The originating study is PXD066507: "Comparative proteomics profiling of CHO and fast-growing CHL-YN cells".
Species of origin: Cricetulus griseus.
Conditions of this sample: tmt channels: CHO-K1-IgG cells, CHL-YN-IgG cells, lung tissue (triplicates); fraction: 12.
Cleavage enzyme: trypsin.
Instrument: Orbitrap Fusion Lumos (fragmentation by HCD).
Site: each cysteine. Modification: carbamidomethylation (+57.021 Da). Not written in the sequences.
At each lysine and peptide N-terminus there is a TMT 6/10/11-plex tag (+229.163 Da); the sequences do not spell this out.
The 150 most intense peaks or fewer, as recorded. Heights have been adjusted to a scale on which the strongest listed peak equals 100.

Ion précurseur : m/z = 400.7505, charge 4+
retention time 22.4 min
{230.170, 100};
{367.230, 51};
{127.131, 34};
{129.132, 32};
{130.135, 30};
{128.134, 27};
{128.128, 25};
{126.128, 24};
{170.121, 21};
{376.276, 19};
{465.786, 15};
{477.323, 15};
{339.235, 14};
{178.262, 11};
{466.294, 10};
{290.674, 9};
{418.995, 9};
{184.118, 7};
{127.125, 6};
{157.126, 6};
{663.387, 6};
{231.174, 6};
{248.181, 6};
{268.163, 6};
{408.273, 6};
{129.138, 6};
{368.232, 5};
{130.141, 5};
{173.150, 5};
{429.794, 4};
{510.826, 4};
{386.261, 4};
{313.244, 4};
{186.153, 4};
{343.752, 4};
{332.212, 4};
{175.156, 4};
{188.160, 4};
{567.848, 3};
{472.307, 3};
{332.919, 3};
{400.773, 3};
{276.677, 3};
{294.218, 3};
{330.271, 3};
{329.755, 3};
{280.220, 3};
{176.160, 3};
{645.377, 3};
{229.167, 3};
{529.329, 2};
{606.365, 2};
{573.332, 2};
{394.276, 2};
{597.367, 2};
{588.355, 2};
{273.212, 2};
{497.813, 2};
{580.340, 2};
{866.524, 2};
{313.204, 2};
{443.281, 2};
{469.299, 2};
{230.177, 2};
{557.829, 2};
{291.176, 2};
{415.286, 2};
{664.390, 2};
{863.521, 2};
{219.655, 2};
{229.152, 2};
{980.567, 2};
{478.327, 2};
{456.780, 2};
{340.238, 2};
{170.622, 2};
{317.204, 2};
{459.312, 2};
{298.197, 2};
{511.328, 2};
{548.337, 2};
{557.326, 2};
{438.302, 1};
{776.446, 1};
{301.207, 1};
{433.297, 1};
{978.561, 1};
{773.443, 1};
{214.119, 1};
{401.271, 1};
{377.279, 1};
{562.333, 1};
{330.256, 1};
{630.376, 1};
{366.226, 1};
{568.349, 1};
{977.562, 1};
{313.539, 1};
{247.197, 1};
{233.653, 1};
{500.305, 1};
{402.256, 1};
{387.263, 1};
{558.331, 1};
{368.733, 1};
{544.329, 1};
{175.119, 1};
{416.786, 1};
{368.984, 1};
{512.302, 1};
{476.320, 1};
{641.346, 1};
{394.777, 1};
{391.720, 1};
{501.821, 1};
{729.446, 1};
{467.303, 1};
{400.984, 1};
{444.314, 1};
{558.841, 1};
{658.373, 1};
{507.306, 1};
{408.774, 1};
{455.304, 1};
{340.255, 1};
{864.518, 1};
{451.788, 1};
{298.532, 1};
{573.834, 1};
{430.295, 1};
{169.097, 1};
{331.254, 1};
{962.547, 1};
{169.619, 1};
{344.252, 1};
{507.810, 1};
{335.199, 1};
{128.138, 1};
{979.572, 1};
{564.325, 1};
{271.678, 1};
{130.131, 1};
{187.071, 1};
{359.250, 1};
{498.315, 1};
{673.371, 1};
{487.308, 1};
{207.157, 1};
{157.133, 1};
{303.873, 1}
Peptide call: HVNKGETK
Posterior probability: 0.99
Modifications: only the fixed ones
Precursor error: +1.0 ppm
Bonds covered: 7 of 7
Protein: tRNA (guanine(27)-N(2))-dimethyltransferase (Trmt1l, A0A9J7G2V4)
Protein positions: 209-216
Measured neutral mass: 1598.973 Da
Ion assignments:
cleaved tag 230.170
b1+ 367.230
tag reporter 127.131
tag reporter 129.132
tag reporter 130.135
tag reporter 128.134
tag reporter 128.128
tag reporter 126.128
y1+ 376.276
y2+ 477.323
a1+ 339.235
b2+ 466.294
b3++ 290.674
b1++ 184.118
tag reporter 127.125
y4+ 663.387
cleaved tag isotope 231.174
tag reporter 129.138
b1+ isotope 368.232
tag reporter 130.141
y5++ 510.826
b5+++ 332.212
y6++ 567.848
y4-H2O+ 645.377
int NKG 529.329
y3+ 606.365
y3-H2O+ 588.355
b5++ 497.813
b3+ 580.340
b4+++ 313.204
b4++ 469.299
b3++ isotope 291.176
y4+ isotope 664.390
y2+ isotope 478.327
a1+ isotope 340.238
y2-H2O+ 459.312
y5++ isotope 511.328
a2+ 438.302
y1+ isotope 377.279
b6++ 562.333
y6++ isotope 568.349
b4+++ isotope 313.539
b2++ 233.653
int KGE 544.329
y5-H2O++ 501.821
y6-H2O++ 558.841
int NKGE 658.373
tag reporter 128.138
tag reporter 130.131
y1-NH3+ 359.250
b5++ isotope 498.315